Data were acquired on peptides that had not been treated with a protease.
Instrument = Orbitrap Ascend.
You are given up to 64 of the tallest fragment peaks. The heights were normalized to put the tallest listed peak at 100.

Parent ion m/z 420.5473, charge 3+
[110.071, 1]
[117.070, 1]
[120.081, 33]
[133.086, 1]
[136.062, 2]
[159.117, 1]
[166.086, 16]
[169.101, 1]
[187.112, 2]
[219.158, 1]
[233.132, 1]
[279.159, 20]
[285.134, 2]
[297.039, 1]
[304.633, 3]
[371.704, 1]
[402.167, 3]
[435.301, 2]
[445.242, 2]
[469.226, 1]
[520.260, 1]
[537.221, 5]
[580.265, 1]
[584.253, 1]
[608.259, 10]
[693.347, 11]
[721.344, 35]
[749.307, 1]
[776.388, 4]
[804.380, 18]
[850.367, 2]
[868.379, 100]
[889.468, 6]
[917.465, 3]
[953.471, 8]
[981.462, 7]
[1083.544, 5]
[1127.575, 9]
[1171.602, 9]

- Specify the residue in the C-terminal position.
  The residue is phenylalanine (F).

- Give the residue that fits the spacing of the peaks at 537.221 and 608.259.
  Gap 71.038: alanine (A), residue mass 71.037.

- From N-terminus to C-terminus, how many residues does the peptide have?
  A total of 10 residues.

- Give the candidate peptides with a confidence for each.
  FHDHALM(+15.99)IIF
ID confidence: 99%
Could also be: none

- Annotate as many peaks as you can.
  868.379 b7 | 721.344 b6 | 120.081 F immonium | 804.380 b7-64 | 166.086 y1 | 693.347 a6 | 608.259 b5 | 953.471 a8 | 981.462 b8 | 537.221 b4 | 917.465 b8-64 | 304.633 b5(2+) | 850.367 b7-18 | 285.134 b2 | 580.265 a5 | 110.071 H immonium | 469.226 internal HALM(+15.99)

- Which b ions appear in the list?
  b2, b4, b5, b6, b7 and b8.

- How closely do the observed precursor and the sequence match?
  Calculated m/z 420.5462 implies an error of +2.5 ppm.